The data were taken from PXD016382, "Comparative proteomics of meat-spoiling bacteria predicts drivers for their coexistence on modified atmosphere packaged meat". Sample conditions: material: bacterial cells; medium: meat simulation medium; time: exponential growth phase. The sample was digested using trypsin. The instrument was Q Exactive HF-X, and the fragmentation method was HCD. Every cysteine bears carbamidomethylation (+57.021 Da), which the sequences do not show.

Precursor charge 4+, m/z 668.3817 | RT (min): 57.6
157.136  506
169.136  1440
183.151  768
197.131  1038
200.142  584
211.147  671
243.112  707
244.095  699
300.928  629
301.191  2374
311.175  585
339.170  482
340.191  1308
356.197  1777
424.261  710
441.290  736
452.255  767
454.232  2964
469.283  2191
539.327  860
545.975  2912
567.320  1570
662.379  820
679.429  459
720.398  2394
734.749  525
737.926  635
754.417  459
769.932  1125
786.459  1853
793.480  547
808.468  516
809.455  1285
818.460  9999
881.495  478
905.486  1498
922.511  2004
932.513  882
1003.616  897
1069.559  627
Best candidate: IGNALPLENIPVGTVIHNIEM(+15.99)KPGK - 90%
Formula: C119H200N32O35S; Monoisotopic mass: 2669.4575 Da; Explained intensity: 76%; Bonds covered: 11 of 24; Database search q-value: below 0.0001; Protein: Large ribosomal subunit protein uL2 (rplB, A0A2R7ZTP0); Protein's organism: Carnobacterium divergens; Measured neutral mass: 2669.498 Da; Order taken from the database: I1-A4, P6-L7, G13-I16, H17-N18, I19-K22, P23-K25
Assigned peaks:
169.14: int(PV-CO)
183.15: int(LP-CO)
197.13: int(PV)
211.15: int(LP)
243.11: int(GNA)
244.10: int(EN)
301.19: y3
339.17: b4-NH3
340.19: int(PLE)
356.20: b4
424.26: int(NIPV)
441.29: a5
452.26: b5-NH3
469.28: b5
545.98: y15^3+
567.32: int(PLENI)
679.43: b7
720.40: y13^2+
734.75: y20^3+
769.93: y14^2+
808.47: b8
809.46: y15-H2O^2+
818.46: y7
905.49: b9-NH3
922.51: b9
1069.56: y9